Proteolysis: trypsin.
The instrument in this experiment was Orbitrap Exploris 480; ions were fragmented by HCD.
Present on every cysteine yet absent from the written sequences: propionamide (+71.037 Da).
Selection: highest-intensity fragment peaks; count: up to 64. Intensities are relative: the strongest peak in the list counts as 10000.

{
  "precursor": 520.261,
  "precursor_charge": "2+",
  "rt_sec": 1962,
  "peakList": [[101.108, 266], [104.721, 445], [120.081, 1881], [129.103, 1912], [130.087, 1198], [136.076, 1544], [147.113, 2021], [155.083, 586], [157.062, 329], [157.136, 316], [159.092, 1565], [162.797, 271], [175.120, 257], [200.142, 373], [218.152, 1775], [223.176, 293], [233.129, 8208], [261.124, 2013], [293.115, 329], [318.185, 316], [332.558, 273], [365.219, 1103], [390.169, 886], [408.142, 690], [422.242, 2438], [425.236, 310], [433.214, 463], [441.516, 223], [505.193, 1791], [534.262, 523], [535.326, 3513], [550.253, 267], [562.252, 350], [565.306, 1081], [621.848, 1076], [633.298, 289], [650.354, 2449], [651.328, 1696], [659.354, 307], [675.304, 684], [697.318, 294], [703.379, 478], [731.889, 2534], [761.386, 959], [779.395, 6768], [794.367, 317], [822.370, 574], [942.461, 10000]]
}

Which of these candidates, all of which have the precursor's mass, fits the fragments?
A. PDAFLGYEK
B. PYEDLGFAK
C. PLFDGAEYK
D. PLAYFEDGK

B, i.e. PYEDLGFAK. Matching b and y ions: 2 for A, 13 for B, 2 for C and 2 for D.

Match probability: 99%
Annotation: immonium K = 101.108, immonium F = 120.081, y1-H2O+ = 129.103, y1-NH3+ = 130.087, immonium Y = 136.076, y1+ = 147.113, y2-H2O+ = 200.142, y2+ = 218.152, a2+ = 233.129, b2+ = 261.124, internal YE = 293.115, internal LGF = 318.185, y3+ = 365.219, b3+ = 390.169, internal YED = 408.142, y4+ = 422.242, internal DLGF = 433.214, b4+ = 505.193, y5+ = 535.326, y6+ = 650.354, b6+ = 675.304, y7-H2O+ = 761.386, y7+ = 779.395, b7+ = 822.370, y8+ = 942.461